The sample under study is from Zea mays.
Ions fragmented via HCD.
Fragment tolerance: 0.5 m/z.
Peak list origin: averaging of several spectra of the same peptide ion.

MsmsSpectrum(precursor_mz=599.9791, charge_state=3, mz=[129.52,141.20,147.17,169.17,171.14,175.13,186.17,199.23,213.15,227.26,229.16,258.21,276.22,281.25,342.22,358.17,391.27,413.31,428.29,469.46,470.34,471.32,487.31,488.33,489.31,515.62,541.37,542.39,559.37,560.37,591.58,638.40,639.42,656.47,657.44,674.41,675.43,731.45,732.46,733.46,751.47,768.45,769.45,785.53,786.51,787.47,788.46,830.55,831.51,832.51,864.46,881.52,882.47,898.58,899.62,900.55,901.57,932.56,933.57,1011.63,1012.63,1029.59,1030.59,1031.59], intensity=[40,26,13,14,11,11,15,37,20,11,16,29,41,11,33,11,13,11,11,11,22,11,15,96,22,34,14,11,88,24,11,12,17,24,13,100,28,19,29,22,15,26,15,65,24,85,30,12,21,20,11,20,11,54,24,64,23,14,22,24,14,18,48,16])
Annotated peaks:
* 147.17 = y1 +K
* 276.22 = y2 +E
* 391.27 = y3 +D
* 488.33 = y4 +P
* 559.37 = y5 +A
* 674.41 = y6 +D
* 787.47 = y7 +I
* 900.55 = y8 +I
* 186.17 = b2 +GK
* 428.29 = b4 +IE
* 656.47 = b6 +NN
* 785.53 = b7 +E
* 898.58 = b8 +I
* 1011.63 = b9 +I
* 258.21 = y2-H2O
* 470.34 = y4-H2O
* 541.37 = y5-H2O
* 169.17 = b2-NH3
* 281.25 = b3-H2O
* 638.40 = b6-H2O
* 639.42 = b6-NH3
* 768.45 = b7-NH3
* 489.31 = y4+i
* 560.37 = y5+i
* 657.44 = b6+i
* 675.43 = y6+i
* 786.51 = b7+i
* 788.46 = y7+i
* 899.62 = b8+i
* 901.57 = y8+i
* 1012.63 = b9+i
Candidate sequences:
1. GKIENNEIIIDAPDEK [0.99]
PTMs: none
Monoisotopic mass: 1796.9156 Da
Matched intensity: 62%
Backbone bonds with an ion: 12 of 15